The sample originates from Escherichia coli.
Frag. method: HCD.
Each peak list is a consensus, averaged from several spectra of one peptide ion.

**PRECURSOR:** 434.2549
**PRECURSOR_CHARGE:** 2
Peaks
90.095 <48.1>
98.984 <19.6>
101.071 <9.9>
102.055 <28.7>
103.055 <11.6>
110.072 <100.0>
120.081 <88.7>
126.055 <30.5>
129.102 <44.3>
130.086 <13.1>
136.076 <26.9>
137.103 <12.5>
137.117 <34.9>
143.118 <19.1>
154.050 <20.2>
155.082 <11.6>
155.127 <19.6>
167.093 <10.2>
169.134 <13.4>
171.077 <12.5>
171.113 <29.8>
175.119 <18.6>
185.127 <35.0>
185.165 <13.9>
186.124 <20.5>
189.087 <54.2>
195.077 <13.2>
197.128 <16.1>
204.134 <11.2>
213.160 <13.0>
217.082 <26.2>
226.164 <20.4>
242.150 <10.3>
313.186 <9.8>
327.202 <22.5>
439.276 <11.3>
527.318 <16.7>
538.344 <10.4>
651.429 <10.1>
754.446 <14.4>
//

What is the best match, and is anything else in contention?
SELVNVAK[Label:13C(6)15N(2)]
P(correct): 0.99
Close rivals: none found

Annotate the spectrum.
a2: 189.087
y1-H2O: 137.117
imm. E: 102.055
b2: 217.082
y2: 226.164
y1: 155.127
y4: 439.276
y5: 538.344
y6: 651.429

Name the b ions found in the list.
b2.

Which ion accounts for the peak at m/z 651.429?
m/z 651.429, ion y6, the last 6 residues (LVNVAK), charge 1+.